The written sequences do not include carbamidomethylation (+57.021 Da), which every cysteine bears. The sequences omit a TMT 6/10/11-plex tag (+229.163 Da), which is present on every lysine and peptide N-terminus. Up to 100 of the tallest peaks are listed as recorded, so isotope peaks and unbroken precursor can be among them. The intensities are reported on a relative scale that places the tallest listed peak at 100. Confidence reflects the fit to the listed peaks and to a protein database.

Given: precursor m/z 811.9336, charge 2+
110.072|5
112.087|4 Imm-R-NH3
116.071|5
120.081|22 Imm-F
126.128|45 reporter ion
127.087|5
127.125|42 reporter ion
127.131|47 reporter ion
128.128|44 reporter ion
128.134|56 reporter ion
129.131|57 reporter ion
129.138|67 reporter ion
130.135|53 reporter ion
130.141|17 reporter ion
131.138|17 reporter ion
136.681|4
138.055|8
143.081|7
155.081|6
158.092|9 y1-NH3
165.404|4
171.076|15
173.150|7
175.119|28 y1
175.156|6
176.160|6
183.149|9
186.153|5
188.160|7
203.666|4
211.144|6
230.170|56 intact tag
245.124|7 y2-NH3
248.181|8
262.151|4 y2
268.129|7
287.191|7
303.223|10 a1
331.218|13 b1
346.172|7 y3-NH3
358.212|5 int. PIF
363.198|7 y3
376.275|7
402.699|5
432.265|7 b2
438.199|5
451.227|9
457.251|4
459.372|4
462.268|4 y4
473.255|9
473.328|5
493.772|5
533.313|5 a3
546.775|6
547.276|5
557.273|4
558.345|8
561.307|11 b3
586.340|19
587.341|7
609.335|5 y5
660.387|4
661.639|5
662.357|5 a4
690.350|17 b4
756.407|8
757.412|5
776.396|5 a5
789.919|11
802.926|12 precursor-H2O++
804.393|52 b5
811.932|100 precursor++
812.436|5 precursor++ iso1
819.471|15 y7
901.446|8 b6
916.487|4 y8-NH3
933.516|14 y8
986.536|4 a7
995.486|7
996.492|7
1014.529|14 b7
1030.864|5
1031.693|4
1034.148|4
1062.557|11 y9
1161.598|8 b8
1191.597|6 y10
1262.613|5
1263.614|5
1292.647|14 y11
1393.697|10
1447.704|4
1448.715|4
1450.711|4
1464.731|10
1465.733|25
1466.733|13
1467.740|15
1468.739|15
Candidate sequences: {"TTEENPIFVTSR": "99%"}
Chemical formula: C68[13C]4H116N17[15N]O24 | Precursor mass error: +0.7 ppm | Intensity explained: 70% | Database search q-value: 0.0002 | Taxon: Mus musculus

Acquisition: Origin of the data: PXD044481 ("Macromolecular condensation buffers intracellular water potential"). Biological source: Mus musculus. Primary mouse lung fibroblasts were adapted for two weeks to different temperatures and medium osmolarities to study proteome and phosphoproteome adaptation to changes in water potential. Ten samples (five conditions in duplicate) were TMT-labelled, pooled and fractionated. The sample: material: primary lung fibroblasts; tmt channels: control, hypoosmotic, hyperosmotic, low temperature, high temperature (duplicates) mixed in one run. The proteins underwent trypsin digestion. The instrument in this experiment was Q Exactive; ions were fragmented by HCD.